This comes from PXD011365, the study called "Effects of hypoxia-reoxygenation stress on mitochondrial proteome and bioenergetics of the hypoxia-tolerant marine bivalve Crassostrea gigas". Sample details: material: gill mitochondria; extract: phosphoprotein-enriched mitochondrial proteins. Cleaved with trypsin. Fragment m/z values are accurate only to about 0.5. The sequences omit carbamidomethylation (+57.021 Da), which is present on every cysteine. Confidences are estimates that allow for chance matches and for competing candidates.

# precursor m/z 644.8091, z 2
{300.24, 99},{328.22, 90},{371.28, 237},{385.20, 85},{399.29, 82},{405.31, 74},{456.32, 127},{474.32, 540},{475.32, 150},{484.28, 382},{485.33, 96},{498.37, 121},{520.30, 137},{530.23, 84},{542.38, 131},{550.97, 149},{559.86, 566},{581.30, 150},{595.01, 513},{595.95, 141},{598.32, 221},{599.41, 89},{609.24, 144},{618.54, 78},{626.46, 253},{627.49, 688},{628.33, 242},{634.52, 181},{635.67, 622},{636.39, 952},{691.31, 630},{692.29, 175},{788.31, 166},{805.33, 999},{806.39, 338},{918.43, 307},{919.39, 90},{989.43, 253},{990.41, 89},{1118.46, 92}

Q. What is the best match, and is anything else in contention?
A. AVEALNGNDNSGK (99%)

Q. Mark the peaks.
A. 300.24 b_3, 371.28 b_4, 405.31 y_4, 456.32 a_5, 484.28 b_5, 485.33 b_5 isotope, 520.30 y_5, 559.86 y_11^2+, 581.30 b_6-NH3, 598.32 b_6, 599.41 b_6 isotope, 609.24 y_12^2+, 635.67 precursor-H2O^2+, 691.31 y_7, 692.29 y_7 isotope, 788.31 y_8-NH3, 805.33 y_8, 806.39 y_8 isotope, 918.43 y_9, 919.39 y_9 isotope, 989.43 y_10, 990.41 y_10 isotope, 1118.46 y_11

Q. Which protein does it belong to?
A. Polyadenylate-binding protein (CGI_10021647, K1RJH5), residues 253 to 265; number of other genes with the same peptide: 1.

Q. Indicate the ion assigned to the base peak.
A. The identity of the m/z 805.33 peak is y_8: the last 8 residues (NGNDNSGK), charge 1+.